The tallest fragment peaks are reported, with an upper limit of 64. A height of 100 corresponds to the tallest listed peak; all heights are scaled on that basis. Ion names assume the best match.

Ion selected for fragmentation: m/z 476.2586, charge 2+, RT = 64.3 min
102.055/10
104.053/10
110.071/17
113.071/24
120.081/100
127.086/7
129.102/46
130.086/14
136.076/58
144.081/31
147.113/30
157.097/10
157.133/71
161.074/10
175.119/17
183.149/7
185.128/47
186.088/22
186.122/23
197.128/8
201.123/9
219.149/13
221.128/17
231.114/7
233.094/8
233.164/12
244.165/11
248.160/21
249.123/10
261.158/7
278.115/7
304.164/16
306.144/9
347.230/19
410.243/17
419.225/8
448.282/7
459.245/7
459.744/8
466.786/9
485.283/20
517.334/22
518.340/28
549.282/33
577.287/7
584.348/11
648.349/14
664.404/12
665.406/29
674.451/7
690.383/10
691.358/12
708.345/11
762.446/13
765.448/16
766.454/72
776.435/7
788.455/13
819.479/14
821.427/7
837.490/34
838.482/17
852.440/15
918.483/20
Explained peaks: imm(M) = 104.053 | imm(F) = 120.081 | a2 = 129.102 | b2 = 157.097 | y1 = 175.119 | b3 = 304.164 | y5-CH4SO = 485.283 | y5 = 549.282 | y6-CH4SO = 584.348 | y6 = 648.349 | y8 = 852.440
Proposed peptide: VGFVGLGM[+15.9949]R, probability 99%
Mods: oxidation on M8; Elemental formula: C42H70N12O11S; Monoisotopic mass: 950.5008 Da; Precursor error: +2.0 ppm; Backbone bonds with an ion: 5 of 8; Stretches of unproven order: G5-M8
Likely co-fragmented peptide: LATFGIVTK (2+), giving y1 = 147.113 | b2 = 185.128 | y2 = 248.160 | y3 = 347.230 | y5 = 517.334 | y6 = 664.404 | y7 = 765.448

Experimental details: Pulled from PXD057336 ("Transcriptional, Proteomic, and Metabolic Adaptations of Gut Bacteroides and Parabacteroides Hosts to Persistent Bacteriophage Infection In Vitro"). The peptides result from digestion with trypsin. Spectra were recorded on Orbitrap Exploris 480 using HCD fragmentation.